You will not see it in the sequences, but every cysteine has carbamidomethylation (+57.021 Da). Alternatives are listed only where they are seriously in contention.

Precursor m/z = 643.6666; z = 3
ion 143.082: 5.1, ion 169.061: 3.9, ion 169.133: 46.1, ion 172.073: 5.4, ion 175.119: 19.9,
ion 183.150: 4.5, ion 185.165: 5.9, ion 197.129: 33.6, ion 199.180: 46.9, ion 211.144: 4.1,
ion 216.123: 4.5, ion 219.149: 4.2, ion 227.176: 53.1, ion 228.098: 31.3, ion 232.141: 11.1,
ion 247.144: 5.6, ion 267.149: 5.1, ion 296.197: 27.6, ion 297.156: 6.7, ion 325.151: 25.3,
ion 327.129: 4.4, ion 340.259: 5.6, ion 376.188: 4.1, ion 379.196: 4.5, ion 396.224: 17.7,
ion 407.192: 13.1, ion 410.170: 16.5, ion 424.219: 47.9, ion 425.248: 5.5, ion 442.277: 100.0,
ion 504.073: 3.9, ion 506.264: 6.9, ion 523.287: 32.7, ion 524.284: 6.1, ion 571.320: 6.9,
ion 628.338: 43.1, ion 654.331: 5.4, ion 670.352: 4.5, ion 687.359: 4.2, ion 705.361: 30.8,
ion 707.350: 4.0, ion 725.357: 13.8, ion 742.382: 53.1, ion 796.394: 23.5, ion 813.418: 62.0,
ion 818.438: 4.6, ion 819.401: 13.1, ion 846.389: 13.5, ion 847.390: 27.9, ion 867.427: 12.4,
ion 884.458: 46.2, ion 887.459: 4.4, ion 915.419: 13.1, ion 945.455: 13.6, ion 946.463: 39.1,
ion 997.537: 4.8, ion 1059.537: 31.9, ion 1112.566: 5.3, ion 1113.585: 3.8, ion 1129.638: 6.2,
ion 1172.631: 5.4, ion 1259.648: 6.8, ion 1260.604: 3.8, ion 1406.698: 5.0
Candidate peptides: {"(+42.01)-ANPVVFFDIAANGEPLGR": 0.99}
Modified residues: acetylation on the N-terminus; Calculated mass: 1927.9792 Da; Precursor error: -0.6 ppm; Explained intensity: 71%; Cleavages seen: 15 of 17; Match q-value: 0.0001; Observed mass: 1927.978 Da; Residues whose order the peaks leave open: A1-N2, P15-L16
What each peak is:
ion 143.082: 5.1 "int. AA", ion 169.061: 3.9 "?", ion 169.133: 46.1 "int. PV-CO", ion 172.073: 5.4 "int. NG", ion 175.119: 19.9 "y1",
ion 183.150: 4.5 "int. PL-CO", ion 185.165: 5.9 "?", ion 197.129: 33.6 "int. PV", ion 199.180: 46.9 "?", ion 211.144: 4.1 "int. PL",
ion 216.123: 4.5 "?", ion 219.149: 4.2 "int. VF-CO", ion 227.176: 53.1 "?", ion 228.098: 31.3 "b2", ion 232.141: 11.1 "y2",
ion 247.144: 5.6 "int. VF", ion 267.149: 5.1 "?", ion 296.197: 27.6 "int. PVV", ion 297.156: 6.7 "a3", ion 325.151: 25.3 "b3",
ion 327.129: 4.4 "?", ion 340.259: 5.6 "?", ion 376.188: 4.1 "int. FDI", ion 379.196: 4.5 "?", ion 396.224: 17.7 "a4",
ion 407.192: 13.1 "b4-NH3", ion 410.170: 16.5 "int. FFD", ion 424.219: 47.9 "b4", ion 425.248: 5.5 "y4-NH3", ion 442.277: 100.0 "y4",
ion 504.073: 3.9 "?", ion 506.264: 6.9 "b5-NH3", ion 523.287: 32.7 "b5", ion 524.284: 6.1 "?", ion 571.320: 6.9 "y5",
ion 628.338: 43.1 "y6", ion 654.331: 5.4 "?", ion 670.352: 4.5 "b6", ion 687.359: 4.2 "?", ion 705.361: 30.8 "int. PVVFFD",
ion 707.350: 4.0 "?", ion 725.357: 13.8 "y7-NH3", ion 742.382: 53.1 "y7", ion 796.394: 23.5 "y8-NH3", ion 813.418: 62.0 "y8",
ion 818.438: 4.6 "?", ion 819.401: 13.1 "?", ion 846.389: 13.5 "?", ion 847.390: 27.9 "?", ion 867.427: 12.4 "y9-NH3",
ion 884.458: 46.2 "y9", ion 887.459: 4.4 "?", ion 915.419: 13.1 "b8-NH3", ion 945.455: 13.6 "?", ion 946.463: 39.1 "?",
ion 997.537: 4.8 "y10", ion 1059.537: 31.9 "?", ion 1112.566: 5.3 "y11", ion 1113.585: 3.8 "?", ion 1129.638: 6.2 "?",
ion 1172.631: 5.4 "?", ion 1259.648: 6.8 "y12", ion 1260.604: 3.8 "?", ion 1406.698: 5.0 "y13"

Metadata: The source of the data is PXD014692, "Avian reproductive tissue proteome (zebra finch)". Organism: Taeniopygia guttata. Gonads dounced in RIPA buffer, 150 µg protein run on NuPAGE gel, 4 molecular-weight fractions per sample, in-gel trypsin digestion, StageTip desalting; EASY-nLC 1200 C18 215-min gradient, Q Exactive HF Top20 DDA, MaxQuant LFQ. Sample details: run type: fraction series; extract: RIPA buffer protein extract, SDS-PAGE in-gel tryptic digest. The protein sample was treated with trypsin for digestion. The peptide ions were fragmented by HCD.